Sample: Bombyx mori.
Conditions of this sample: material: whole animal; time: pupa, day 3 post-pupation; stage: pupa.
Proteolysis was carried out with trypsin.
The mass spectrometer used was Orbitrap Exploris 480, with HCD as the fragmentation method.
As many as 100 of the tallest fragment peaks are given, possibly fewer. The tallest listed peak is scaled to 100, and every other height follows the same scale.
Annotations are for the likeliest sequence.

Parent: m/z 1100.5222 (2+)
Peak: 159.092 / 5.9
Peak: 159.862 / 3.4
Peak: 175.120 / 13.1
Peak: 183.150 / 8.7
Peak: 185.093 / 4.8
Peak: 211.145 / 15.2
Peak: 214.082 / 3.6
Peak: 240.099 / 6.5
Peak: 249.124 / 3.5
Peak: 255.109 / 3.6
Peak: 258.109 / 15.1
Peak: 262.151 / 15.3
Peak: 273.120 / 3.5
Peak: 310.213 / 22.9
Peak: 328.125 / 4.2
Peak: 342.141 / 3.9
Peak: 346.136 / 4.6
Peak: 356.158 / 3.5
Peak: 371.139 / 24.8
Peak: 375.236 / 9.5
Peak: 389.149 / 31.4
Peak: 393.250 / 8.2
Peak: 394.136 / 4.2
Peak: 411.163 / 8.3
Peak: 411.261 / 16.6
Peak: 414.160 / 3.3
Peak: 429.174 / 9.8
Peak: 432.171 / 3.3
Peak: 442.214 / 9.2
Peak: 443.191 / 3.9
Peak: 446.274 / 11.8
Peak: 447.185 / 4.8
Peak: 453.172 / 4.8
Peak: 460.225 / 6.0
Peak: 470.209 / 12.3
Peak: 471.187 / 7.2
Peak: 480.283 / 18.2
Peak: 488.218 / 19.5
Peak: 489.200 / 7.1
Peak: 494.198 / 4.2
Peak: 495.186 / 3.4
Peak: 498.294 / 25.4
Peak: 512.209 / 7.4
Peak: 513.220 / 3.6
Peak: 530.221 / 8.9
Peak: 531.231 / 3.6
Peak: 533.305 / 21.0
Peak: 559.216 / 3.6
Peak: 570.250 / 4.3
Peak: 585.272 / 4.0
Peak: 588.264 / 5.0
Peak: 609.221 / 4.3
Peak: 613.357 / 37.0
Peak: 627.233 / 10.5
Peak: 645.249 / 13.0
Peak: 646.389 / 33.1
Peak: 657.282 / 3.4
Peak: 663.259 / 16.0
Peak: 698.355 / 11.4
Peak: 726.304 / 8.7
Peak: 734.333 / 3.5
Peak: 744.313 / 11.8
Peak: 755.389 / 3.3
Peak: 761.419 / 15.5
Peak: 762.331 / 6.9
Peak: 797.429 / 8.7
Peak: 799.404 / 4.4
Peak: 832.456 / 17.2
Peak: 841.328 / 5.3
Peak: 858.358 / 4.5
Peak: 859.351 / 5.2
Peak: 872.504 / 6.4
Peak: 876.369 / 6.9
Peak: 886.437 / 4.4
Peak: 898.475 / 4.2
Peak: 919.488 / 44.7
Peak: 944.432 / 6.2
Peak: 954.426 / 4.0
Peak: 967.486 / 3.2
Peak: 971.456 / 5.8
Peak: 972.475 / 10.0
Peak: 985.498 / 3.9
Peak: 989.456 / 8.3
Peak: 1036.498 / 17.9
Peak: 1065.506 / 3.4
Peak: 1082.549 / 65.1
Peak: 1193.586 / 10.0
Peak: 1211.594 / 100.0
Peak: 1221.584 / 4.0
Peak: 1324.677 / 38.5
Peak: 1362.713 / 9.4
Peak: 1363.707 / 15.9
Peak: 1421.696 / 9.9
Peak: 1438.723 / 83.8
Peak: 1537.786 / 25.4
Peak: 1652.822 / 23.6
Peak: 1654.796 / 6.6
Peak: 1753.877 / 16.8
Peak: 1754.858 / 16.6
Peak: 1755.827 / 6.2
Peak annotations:
- 1211.59: y11
- 1438.72: y13
- 1082.55: y10
- 919.49: y9
- 1324.68: y12
- 646.39: y6
- 1537.79: y14
- 1652.82: y15
- 533.31: y5
- 832.46: y8
- 1753.88: y16
- 663.26: b8
- 761.42: y7
- 262.15: y2
- 175.12: y1
- 645.25: b8-H2O
- 744.31: b9-H2O
- 446.27: y4
- 1193.59: y11-H2O
- 1421.70: y13-NH3
- 429.17: b6-H2O
- 375.24: y3
- 530.22: b7-H2O
- 989.46: b11
- 762.33: b9
- 876.37: b10
- 859.35: b10-NH3
- 447.19: b6
- 346.14: b5
- 858.36: b10-H2O
- 328.13: b5-H2O
- 214.08: b3-H2O
- 273.12: int. GGGT
- 734.33: a9
Leading candidate: SSGGGTTDVNIEYSADLSALSR
Estimated confidence: 0.99
Could also be: none
Mods: none
Formula: C90H146N26O38
Theoretical neutral mass: 2199.0291 Da
Precursor error: +0.3 ppm
Cleavages seen: 17 of 21
From protein: Paramyosin (100174848, B3VTP0)
Order not fixed by the main ion series: S1-G5